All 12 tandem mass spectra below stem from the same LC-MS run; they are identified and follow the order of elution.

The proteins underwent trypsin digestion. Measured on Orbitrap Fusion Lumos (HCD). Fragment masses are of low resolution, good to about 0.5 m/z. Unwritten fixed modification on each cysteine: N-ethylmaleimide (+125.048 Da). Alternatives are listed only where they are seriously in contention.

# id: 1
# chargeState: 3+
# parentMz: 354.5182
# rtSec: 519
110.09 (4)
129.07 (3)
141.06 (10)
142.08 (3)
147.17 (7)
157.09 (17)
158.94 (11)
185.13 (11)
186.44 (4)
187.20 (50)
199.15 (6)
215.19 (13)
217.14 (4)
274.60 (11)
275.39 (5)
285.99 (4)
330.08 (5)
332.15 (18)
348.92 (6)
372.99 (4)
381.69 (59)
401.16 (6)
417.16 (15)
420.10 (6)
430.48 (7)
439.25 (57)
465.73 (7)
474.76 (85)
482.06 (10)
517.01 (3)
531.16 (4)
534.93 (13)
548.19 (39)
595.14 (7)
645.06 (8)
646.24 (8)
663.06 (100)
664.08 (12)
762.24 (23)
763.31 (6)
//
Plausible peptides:
1) LADVDMNRK | 99%
Theoretical neutral mass: 1060.5335 Da; Matched intensity: 72%
Assignments:
663.06 y5
474.76 y8²⁺
381.69 y6²⁺
439.25 y7²⁺
548.19 y4
762.24 y6
332.15 y5²⁺
157.09 a2
417.16 y3
664.08 y5 iso1
185.13 b2
274.60 y4²⁺
645.06 b6
465.73 y8-H2O²⁺
147.17 y1
763.31 y6 iso1
531.16 y4-NH3
129.07 y1-H2O

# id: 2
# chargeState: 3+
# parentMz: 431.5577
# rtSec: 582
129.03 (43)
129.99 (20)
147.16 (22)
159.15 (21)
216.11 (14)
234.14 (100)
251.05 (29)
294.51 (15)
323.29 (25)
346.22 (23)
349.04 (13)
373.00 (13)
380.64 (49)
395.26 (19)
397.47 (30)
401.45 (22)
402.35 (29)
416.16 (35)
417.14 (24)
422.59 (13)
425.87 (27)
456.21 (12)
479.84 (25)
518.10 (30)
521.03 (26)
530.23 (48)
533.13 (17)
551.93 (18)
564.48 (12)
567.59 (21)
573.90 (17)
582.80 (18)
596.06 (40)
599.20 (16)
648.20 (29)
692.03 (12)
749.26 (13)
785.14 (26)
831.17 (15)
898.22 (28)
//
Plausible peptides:
1) TGVHIHDAIDSK | 99%
Theoretical neutral mass: 1291.6521 Da; Matched intensity: 51%
Assignments:
234.14 y2
380.64 b7²⁺
530.23 b10²⁺
129.03 y1-H2O
596.06 y11²⁺
416.16 b8²⁺
648.20 y6
425.87 prec-H2O³⁺
323.29 b6²⁺
147.16 y1
159.15 b2
395.26 b4
573.90 b11²⁺
533.13 y5
216.11 y2-H2O or b6³⁺
349.04 y3

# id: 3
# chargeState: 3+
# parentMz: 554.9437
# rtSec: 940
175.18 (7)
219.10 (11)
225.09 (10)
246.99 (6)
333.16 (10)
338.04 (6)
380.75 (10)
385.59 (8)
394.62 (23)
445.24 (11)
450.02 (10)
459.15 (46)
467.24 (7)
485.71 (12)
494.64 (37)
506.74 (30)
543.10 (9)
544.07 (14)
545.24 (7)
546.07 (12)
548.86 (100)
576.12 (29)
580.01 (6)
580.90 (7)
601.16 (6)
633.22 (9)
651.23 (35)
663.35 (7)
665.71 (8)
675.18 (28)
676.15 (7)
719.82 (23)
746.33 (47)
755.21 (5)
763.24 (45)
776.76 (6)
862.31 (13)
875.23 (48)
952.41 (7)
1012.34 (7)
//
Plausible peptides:
1) HSLELAHEAVNETGR | 99%
Theoretical neutral mass: 1661.8121 Da; Matched intensity: 87%
Assignments:
548.86 prec-H2O³⁺
875.23 y8
746.33 y7
459.15 b8²⁺
763.24 y14²⁺
494.64 b9²⁺
651.23 b6
506.74 y9²⁺
576.12 y5
675.18 y6
719.82 y13²⁺
394.62 b7²⁺
544.07 b10²⁺
485.71 b9-H2O²⁺
445.24 y4-NH3
450.02 b8-H2O²⁺ or b4-NH3
225.09 b2
333.16 y3
633.22 b6-H2O
385.59 b7-H2O²⁺
665.71 b12²⁺
467.24 b4
175.18 y1
676.15 y6 iso1
1012.34 y9
663.35 y12²⁺
580.01 b5
601.16 b11²⁺

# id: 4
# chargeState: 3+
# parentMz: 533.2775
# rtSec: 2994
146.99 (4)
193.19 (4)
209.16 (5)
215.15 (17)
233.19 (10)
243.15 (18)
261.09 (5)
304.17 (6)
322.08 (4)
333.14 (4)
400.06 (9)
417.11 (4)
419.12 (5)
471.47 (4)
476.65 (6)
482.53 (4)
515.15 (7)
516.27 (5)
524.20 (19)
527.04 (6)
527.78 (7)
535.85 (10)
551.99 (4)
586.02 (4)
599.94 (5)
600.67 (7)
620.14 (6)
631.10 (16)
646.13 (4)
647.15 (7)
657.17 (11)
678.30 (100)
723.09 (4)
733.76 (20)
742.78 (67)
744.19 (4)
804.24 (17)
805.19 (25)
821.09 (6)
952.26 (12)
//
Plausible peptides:
1) IEGVEHEFASVPGVK | 99%
Theoretical neutral mass: 1596.8148 Da; Matched intensity: 54%
Assignments:
678.30 y13²⁺
742.78 y14²⁺
733.76 y14-H2O²⁺
804.24 y8
657.17 y7
535.85 y10²⁺
400.06 y4
600.67 y11²⁺
647.15 b6-H2O
146.99 y1
586.02 y6
333.14 b6²⁺

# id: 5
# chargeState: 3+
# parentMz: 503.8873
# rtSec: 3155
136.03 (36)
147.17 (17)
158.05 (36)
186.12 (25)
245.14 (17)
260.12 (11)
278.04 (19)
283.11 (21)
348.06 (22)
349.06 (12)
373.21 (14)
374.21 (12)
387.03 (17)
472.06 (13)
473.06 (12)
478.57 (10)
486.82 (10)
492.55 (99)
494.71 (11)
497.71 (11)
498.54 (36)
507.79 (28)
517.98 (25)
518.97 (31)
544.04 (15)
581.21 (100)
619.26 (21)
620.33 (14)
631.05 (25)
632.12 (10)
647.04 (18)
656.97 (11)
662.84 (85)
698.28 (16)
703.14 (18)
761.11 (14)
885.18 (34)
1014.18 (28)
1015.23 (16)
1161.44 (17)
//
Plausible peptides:
1) NAYFECIHEMK | 99%
Theoretical neutral mass: 1508.6428 Da; Matched intensity: 49%
Assignments:
581.21 y8²⁺
662.84 y9²⁺
136.03 imm(Y)
158.05 a2
885.18 y6
1014.18 y7
507.79 y7²⁺
186.12 b2
278.04 y2
1161.44 y8
147.17 y1
1015.23 y7 iso1
698.28 y10²⁺
544.04 y4
260.12 y2-H2O

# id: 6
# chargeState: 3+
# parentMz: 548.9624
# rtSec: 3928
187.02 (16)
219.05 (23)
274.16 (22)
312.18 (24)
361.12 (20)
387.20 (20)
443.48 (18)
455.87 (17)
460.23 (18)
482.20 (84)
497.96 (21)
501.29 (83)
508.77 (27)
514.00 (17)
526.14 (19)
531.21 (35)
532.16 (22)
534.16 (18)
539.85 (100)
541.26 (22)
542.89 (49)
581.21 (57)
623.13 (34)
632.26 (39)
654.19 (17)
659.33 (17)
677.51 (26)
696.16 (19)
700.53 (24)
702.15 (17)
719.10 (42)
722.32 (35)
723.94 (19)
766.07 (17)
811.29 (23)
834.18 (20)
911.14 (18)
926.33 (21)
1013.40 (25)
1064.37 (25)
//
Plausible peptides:
1) RILVVDDDSMNLVR | 99%
Theoretical neutral mass: 1643.8665 Da; Matched intensity: 45%
Assignments:
482.20 b4
501.29 y4
581.21 b5
542.89 prec-H2O³⁺
719.10 y6
632.26 y5
1064.37 y9
1013.40 b9
811.29 b7
274.16 y2
926.33 b8
387.20 y3
834.18 y7
702.15 y6-NH3

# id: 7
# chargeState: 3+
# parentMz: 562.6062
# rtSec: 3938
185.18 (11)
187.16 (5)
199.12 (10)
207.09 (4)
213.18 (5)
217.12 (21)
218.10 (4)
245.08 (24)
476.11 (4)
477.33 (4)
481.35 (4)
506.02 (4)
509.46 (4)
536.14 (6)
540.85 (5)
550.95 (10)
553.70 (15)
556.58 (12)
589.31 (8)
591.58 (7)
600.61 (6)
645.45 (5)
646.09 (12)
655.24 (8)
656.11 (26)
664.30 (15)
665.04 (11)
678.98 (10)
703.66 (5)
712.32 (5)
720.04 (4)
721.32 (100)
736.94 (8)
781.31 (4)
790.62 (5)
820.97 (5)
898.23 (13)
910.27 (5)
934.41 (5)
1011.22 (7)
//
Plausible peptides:
1) DELQEHLTMLEEAK | 99%
Theoretical neutral mass: 1684.7978 Da; Matched intensity: 53%
Assignments:
721.32 y12²⁺
656.11 y11-H2O²⁺ or y11-NH3²⁺
245.08 b2
217.12 a2
556.58 prec-H2O³⁺
665.04 y11²⁺
589.31 y5
536.14 y9²⁺
934.41 y8
712.32 y12-H2O²⁺
481.35 y12³⁺
476.11 y4

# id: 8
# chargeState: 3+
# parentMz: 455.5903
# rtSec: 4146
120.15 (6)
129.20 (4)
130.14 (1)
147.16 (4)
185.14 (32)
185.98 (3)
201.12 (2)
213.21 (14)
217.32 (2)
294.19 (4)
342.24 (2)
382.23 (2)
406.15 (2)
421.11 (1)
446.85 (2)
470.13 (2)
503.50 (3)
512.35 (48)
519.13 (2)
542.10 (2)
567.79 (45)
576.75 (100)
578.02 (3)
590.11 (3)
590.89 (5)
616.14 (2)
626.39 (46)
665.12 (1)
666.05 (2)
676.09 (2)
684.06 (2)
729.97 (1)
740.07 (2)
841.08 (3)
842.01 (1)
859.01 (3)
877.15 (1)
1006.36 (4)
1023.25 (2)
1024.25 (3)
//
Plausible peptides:
1) LVEPDRIFTFK | 99%
Theoretical neutral mass: 1363.7500 Da; Matched intensity: 84%
Assignments:
576.75 y9²⁺
512.35 y8²⁺
626.39 y10²⁺
567.79 y9-H2O²⁺
185.14 a2
213.21 b2
120.15 imm(F)
294.19 y2
147.16 y1
129.20 y1-H2O
503.50 y8-H2O²⁺
342.24 b3
406.15 y6²⁺

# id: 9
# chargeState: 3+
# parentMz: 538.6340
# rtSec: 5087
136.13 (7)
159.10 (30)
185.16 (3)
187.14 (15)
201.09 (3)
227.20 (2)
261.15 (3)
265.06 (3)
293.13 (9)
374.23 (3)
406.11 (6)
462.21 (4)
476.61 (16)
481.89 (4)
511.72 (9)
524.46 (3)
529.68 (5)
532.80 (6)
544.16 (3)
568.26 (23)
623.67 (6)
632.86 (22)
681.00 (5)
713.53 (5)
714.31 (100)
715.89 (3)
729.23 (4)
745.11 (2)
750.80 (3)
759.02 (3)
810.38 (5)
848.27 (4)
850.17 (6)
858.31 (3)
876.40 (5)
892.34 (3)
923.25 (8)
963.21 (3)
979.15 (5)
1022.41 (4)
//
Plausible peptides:
1) SVYELVLEHGILNK | 99%
Theoretical neutral mass: 1612.8825 Da; Matched intensity: 68%
Assignments:
714.31 y12²⁺
159.10 a2
568.26 y10²⁺
632.86 y11²⁺
476.61 y12³⁺
187.14 b2
511.72 y9²⁺
923.25 y8
810.38 y7
1022.41 y9
462.21 y8²⁺
544.16 y5
261.15 y2
374.23 y3

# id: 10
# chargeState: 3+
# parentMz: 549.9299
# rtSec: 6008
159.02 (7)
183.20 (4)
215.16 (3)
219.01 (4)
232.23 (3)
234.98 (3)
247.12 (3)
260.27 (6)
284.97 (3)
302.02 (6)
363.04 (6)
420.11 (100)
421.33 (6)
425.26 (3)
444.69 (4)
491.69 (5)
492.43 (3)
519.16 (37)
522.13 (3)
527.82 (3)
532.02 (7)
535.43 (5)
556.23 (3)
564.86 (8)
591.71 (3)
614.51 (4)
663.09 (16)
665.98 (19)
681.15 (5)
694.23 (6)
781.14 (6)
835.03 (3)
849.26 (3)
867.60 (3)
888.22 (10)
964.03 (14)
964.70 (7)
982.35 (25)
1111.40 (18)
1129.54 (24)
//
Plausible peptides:
1) ELGHIMWDFVGMGR | 99%
Theoretical neutral mass: 1646.7698 Da; Matched intensity: 73%
Assignments:
420.11 y4
519.16 y5
982.35 b8
1129.54 b9
665.98 y6 or y11-H2O²⁺
1111.40 b9-H2O
663.09 b6-H2O
159.02 imm(W)
781.14 y7
363.04 y3
260.27 y5²⁺
694.23 y12-H2O²⁺
681.15 b6
491.69 b8²⁺
219.01 b4²⁺
425.26 b7-H2O²⁺
849.26 b7-H2O
556.23 b9-H2O²⁺

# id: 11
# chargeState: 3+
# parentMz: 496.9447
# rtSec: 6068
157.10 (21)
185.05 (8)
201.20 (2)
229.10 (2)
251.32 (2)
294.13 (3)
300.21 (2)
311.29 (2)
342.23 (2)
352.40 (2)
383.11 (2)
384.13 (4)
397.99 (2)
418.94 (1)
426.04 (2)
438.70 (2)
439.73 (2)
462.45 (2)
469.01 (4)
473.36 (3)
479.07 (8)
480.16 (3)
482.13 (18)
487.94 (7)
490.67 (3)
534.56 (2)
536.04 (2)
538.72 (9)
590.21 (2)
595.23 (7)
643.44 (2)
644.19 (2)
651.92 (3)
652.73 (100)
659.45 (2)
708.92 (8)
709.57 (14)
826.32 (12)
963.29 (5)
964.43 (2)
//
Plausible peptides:
1) ALDIIHGFNITFK | 99%
Theoretical neutral mass: 1487.8136 Da; Matched intensity: 69%
Assignments:
652.73 y11²⁺
157.10 a2
482.13 y8²⁺ or b9-H2O²⁺
709.57 y12²⁺
826.32 y7
538.72 y9²⁺ or b10-H2O²⁺
185.05 b2
595.23 y10²⁺
294.13 y2
300.21 b3

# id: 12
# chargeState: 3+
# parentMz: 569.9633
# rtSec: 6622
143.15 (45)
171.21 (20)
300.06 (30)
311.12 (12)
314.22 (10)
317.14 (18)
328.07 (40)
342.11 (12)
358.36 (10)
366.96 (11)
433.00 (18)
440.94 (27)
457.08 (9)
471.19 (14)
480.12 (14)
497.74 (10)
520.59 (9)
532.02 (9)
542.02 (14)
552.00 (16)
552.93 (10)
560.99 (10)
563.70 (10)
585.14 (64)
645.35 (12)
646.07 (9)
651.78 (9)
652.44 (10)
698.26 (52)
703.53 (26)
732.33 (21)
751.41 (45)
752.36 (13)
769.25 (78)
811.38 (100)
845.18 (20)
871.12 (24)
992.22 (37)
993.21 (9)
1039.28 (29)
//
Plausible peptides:
1) AVMDADIFISLTHFK | 99%
Theoretical neutral mass: 1706.8702 Da; Matched intensity: 35%
Assignments:
769.25 y13²⁺
585.14 b6-H2O
143.15 a2
992.22 y8
703.53 y12²⁺
732.33 y6
845.18 y7 or b8-H2O
645.35 y5
993.21 y8 iso1
646.07 y11²⁺
532.02 y4 or b10²⁺